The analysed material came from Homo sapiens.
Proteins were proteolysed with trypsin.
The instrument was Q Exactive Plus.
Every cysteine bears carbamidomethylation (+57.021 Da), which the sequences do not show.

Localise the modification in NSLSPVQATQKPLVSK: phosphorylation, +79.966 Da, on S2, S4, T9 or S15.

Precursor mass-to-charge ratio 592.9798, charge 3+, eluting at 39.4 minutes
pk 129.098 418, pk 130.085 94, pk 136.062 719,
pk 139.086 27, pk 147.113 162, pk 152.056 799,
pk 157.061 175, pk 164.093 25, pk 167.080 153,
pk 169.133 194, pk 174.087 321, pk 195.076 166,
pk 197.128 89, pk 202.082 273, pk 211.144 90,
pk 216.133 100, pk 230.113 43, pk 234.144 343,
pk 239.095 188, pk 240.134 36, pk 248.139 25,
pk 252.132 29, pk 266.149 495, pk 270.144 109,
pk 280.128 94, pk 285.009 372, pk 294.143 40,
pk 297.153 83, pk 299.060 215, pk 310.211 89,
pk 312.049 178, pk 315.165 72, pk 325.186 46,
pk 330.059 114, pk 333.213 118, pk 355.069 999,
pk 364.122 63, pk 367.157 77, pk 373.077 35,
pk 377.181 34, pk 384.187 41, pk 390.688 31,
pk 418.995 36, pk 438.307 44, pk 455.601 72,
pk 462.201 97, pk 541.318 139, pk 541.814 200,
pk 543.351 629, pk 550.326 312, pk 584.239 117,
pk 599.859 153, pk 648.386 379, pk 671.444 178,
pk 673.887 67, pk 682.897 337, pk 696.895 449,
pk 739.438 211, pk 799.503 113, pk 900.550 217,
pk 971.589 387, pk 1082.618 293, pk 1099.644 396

S4 bears the modification, and the peptide is NSLS(+79.97)PVQATQKPLVSK. The assignment to S4 agrees with b2 at 202.082 and b3 at 315.165, while the assignment to S2 does not. y12++ at 648.386, y9 at 971.589 and y10 at 1099.644 can be matched with the modification on S4, but not with it on T9. Putting the modification on S4 matches y5 at 543.351, y9 at 971.589 and y10 at 1099.644; putting it on S15 does not.

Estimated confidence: near certain
What each peak is: 147.11 y1 | 234.14 y2 | 333.21 y3 | 543.35 y5 | 671.44 y6 | 799.50 y7 | 900.55 y8 | 971.59 y9 | 1099.64 y10 | 550.33 y10++ | 599.86 y11++ | 648.39 y12++ | 202.08 b2 | 315.17 b3 | 130.09 y1-NH3 | 216.13 y2-H2O | 1082.62 y10-NH3 | 541.32 y10-H2O++ | 541.81 y10-NH3++ | 682.90 y13-H3PO4++ | 739.44 y14-H3PO4++ | 297.15 b3-H2O | 384.19 b4-H3PO4 | 174.09 a2 | 169.13 internal-PV-CO | 197.13 internal-PV | 211.14 internal-PL | 230.11 internal-TQ | 310.21 internal-PLV | 325.19 internal-PVQ | 438.31 internal-KPLV